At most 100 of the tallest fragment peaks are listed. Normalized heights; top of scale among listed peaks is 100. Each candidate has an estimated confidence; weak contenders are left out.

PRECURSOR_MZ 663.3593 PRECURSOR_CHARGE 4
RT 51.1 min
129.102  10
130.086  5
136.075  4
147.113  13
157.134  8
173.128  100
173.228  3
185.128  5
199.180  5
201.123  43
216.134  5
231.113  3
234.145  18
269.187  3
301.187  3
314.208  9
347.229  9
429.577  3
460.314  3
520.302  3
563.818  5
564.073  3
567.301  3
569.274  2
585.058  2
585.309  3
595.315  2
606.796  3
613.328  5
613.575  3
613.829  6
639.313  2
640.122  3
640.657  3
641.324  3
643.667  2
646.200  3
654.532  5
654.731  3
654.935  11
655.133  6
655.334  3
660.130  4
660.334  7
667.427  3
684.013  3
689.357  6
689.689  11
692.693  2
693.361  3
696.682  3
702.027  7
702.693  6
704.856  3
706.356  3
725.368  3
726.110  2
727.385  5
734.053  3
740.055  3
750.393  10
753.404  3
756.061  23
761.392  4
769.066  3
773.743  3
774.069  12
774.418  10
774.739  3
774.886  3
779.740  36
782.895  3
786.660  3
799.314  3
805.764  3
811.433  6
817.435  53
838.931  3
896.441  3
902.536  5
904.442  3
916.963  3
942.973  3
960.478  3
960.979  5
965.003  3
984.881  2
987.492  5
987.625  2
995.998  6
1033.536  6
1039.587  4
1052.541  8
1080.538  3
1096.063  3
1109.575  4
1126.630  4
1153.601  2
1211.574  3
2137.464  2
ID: SLLASLHTSRSAYHSHKDQALLSK (high)
Modified residues: none
Calculated monoisotopic mass: 2649.3987 Da
Matched intensity: 62%
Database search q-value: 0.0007
Observed mass: 2649.408 Da
Residues the ladder does not order: S1-L2, S5-L6, T8-H14, K17-A20
Matched peaks: 129.10 [y1-H2O] | 130.09 [y1-NH3] | 136.08 [imm. Y] | 147.11 [y1] | 157.13 [int LA-CO] | 173.13 [a2] | 185.13 [int LA] | 201.12 [b2] | 216.13 [y2-H2O] | 234.15 [y2] | 314.21 [b3] | 347.23 [y3] | 460.31 [y4] | 520.30 [y9^2] | 563.82 [y10^2] | 585.06 [y21^4] | 585.31 [y21^4 M+1] | 613.33 [y22^4] | 613.58 [y22^4 M+1] | 613.83 [y22^4 M+2] | 643.67 [y17^3] | 689.36 [y18^3] | 689.69 [y18^3 M+1] | 756.06 [y20^3] | 779.74 [y21^3] | 817.44 [y22^3] | 902.54 [y8] | 965.00 [y17^2] | 987.49 [b18-H2O^2] | 1033.54 [y18^2] | 1039.59 [y9] | 1096.06 [b20^2] | 1126.63 [y10]

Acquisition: The digest was prepared with trypsin. Tandem mass spectra were obtained on Orbitrap Exploris 480 by means of HCD fragmentation.